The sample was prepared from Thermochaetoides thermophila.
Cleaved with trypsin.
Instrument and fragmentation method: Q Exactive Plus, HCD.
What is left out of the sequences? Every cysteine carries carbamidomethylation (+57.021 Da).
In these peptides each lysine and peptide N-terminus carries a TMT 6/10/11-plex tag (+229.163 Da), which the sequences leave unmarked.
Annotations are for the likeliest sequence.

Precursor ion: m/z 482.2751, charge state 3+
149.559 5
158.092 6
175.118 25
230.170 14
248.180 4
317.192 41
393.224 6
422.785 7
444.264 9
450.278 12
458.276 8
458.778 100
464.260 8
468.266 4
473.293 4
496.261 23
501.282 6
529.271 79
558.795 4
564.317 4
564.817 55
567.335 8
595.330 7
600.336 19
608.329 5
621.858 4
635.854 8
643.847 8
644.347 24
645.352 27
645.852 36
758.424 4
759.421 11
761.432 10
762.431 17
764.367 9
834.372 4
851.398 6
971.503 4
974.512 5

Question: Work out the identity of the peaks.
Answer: {"158.092": "y_1-17", "175.118": "y_1", "230.170": "intact tag", "317.192": "y_3", "444.264": "b_2", "458.778": "b_4^2", "473.293": "int DK", "501.282": "y_7^2", "529.271": "y_5", "558.795": "y_8^2", "564.817": "b_6^2", "600.336": "b_7^2", "635.854": "b_8^2"}

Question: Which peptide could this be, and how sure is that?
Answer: VDKDPDAAR
Probability correct: 0.99
Other candidates: none found

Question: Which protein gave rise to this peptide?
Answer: Dtdp-4-dehydrorhamnose reductase-like protein (CTHT_0028600, G0S7S0, Chaetomium thermophilum), residues 79 to 87.

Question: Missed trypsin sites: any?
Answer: Missed sites: 1, after K3.